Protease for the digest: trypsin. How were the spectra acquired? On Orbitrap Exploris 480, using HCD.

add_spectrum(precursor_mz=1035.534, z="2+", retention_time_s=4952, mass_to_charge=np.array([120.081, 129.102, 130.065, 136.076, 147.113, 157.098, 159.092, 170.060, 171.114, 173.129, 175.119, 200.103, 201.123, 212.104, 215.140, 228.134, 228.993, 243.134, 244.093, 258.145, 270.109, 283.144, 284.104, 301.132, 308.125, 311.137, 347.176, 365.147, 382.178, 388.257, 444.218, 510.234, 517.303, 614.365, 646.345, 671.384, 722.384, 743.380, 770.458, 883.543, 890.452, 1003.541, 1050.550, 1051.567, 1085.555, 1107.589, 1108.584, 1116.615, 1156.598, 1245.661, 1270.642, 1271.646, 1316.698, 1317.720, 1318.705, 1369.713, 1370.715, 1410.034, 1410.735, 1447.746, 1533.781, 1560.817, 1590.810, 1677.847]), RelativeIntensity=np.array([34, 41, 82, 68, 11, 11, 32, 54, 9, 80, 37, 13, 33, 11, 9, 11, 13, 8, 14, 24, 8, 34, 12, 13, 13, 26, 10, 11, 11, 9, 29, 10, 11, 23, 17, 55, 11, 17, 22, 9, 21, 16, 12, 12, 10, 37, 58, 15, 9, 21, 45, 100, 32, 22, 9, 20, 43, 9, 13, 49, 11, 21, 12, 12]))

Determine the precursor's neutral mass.
The m/z less the proton mass (1.00728), all multiplied by 2, is 2069.053 Da.

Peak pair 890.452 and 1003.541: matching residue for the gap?
It works out to 113.089, which fits leucine or isoleucine (L/I) (residue mass 113.084).

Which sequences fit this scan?
YFAQIMAELLFWLGPDR
Confidence: 99%
Runners-up: none

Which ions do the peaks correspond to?
136.076 imm. Y
1447.746 y12
175.119 y1
283.144 a2
120.081 imm. F
1316.698 y11
159.092 imm. W
444.218 y4
311.137 b2
1245.661 y10
890.452 y7
1560.817 y13
743.380 y6
1003.541 y8
1116.615 y9
382.178 b3
510.234 b4
270.109 internal GPD

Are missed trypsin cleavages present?
Zero missed sites.

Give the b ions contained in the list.
b2, b3 and b4.